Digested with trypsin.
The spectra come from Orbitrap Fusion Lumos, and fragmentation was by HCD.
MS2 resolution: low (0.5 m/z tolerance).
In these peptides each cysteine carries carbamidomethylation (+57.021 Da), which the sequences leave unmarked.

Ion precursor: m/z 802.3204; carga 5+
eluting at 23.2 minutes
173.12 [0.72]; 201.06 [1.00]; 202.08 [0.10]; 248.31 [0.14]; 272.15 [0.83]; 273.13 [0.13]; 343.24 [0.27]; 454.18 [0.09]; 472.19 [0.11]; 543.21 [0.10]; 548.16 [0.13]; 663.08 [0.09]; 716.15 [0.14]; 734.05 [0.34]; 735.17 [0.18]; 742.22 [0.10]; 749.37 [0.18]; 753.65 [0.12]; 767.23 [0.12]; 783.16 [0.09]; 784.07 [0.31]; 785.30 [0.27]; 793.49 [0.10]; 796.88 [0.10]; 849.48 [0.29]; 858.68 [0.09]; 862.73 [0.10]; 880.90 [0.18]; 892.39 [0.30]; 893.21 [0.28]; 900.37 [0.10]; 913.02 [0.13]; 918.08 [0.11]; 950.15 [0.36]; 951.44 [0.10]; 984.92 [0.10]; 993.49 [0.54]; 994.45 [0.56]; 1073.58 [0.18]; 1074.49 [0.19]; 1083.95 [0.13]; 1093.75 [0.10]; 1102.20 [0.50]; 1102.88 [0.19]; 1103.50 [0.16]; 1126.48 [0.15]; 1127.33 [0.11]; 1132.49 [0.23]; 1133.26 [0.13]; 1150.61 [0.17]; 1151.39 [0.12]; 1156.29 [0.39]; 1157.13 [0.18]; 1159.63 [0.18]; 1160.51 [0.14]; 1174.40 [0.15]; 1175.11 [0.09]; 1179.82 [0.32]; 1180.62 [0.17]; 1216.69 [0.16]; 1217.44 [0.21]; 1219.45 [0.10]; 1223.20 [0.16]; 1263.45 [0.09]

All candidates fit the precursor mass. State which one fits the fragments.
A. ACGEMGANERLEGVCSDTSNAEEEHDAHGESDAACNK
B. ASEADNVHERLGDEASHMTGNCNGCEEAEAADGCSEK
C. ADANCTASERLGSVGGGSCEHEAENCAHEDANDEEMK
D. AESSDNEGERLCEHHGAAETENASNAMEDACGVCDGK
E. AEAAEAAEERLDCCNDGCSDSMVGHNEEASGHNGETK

E, which is AEAAEAAEERLDCCNDGCSDSMVGHNEEASGHNGETK. Number of matched b and y ions: 4 for A, 1 for B, 8 for C, 3 for D and 27 for E.

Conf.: confident, 99%
Explained peaks:
173.12,a2
201.06,b2
248.31,y2
272.15,b3
343.24,b4
454.18,b5-H2O
472.19,b5
543.21,b6
548.16,y5
716.15,y20 3+
734.05,y14 2+
742.22,y7
892.39,y17 2+
900.37,y9
950.15,y18 2+
993.49,y19 2+
994.45,y27 3+
1073.58,y20 2+
1102.20,y21 2+
1159.63,y22 2+
1179.82,y32 3+
1216.69,y23 2+